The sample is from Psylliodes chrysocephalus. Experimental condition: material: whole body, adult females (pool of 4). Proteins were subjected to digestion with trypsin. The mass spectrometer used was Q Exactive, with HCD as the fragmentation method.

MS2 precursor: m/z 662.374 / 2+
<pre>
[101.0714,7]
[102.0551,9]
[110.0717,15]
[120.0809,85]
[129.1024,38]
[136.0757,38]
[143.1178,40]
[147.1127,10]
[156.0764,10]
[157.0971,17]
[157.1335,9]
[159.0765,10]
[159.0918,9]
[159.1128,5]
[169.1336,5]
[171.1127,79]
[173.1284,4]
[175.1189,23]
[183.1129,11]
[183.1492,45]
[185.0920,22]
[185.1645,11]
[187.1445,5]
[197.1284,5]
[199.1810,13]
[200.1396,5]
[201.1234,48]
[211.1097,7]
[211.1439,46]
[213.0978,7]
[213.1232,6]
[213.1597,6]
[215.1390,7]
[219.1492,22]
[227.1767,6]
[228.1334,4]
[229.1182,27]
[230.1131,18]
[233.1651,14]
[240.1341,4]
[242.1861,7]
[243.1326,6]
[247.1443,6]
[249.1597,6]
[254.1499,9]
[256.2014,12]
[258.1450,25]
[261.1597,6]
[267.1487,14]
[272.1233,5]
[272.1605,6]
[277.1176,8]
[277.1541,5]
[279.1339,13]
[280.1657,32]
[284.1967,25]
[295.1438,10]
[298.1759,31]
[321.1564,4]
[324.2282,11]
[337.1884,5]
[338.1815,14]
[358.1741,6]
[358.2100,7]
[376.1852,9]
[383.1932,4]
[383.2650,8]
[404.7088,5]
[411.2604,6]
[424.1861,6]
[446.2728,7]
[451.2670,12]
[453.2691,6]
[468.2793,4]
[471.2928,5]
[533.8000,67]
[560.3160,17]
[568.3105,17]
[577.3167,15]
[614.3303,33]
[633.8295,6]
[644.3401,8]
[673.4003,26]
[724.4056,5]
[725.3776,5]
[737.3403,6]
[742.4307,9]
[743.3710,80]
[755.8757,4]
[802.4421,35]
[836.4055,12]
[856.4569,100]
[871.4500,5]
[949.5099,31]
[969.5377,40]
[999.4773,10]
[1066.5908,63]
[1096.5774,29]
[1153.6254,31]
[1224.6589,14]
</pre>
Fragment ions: 175.1189 is y(1)+, 338.1815 is y(2)+, 451.2670 is y(3)+, 614.3303 is y(4)+, 743.3710 is y(5)+, 856.4569 is y(6)+, 969.5377 is y(7)+, 1066.5908 is y(8)+, 533.8000 is y(8)++, 1153.6254 is y(9)+, 577.3167 is y(9)++, 1224.6589 is y(10)+, 171.1127 is b(2)+, 258.1450 is b(3)+, 468.2793 is b(5)+, 321.1564 is y(2)-NH3+, 568.3105 is y(9)-H2O++, 240.1341 is b(3)-H2O+, 337.1884 is b(4)-H2O+, 143.1178 is a(2)+, 157.0971 is int(SP-CO), 159.0765 is int(AS), 183.1492 is int(PL-CO), 185.0920 is int(SP), 199.1810 is int(LI-CO), 211.1439 is int(PL), 215.1390 is int(IE-CO), 227.1767 is int(LI), 243.1326 is int(IE), 249.1597 is int(YL-CO), 277.1541 is int(YL), 280.1657 is int(SPL-H2O), 298.1759 is int(SPL), 324.2282 is int(PLI), 411.2604 is int(SPLI), 453.2691 is int(PLIE), 102.0551 is immonium E, 136.0757 is immonium Y
Call: VASPLIEYLYR, 0.90
Modifications: none
Molecular formula: C63H98N14O17
Calculated monoisotopic mass: 1322.7234 Da
Bond coverage: 10 of 10
Neutral mass: 1322.733 Da
Order taken from the database: none